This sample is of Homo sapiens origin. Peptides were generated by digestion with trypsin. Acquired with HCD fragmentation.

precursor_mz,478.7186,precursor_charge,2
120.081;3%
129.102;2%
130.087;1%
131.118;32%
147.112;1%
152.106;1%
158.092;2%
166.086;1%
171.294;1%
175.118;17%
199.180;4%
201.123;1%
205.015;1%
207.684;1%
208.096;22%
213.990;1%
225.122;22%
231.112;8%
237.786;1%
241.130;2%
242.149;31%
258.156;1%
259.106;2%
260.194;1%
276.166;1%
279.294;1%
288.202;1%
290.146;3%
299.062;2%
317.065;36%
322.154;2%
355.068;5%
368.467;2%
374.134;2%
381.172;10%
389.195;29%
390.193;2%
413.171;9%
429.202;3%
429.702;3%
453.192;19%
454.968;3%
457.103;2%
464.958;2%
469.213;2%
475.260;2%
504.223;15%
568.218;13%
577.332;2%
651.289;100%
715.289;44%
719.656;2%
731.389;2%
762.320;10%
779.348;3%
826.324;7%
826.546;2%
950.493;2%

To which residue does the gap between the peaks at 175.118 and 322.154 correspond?
The spacing comes out at 147.036. That corresponds to methionine (M) with oxidation, residue mass 147.035.

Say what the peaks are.
y5-CH4SO at 651.289; y5 at 715.289; b2 at 242.149; y3-CH4SO at 389.195; b2-NH3 at 225.122; y3 at 453.192; y1 at 175.118; y4-CH4SO at 504.223; y4 at 568.218; y6-H2O 2+ at 413.171; y6-NH3 at 826.324; y6-CH4SO at 779.348; imm. F at 120.081; y2 at 322.154; y1-NH3 at 158.092; y2-CH4SO at 258.156

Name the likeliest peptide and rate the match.
LQFDMM(ox)R (prob. 90%) or LQFDM(ox)MR (prob. 5%)

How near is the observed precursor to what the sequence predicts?
That is an error of -3.0 ppm, since the calculated m/z is 478.7201.

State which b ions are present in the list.
b2.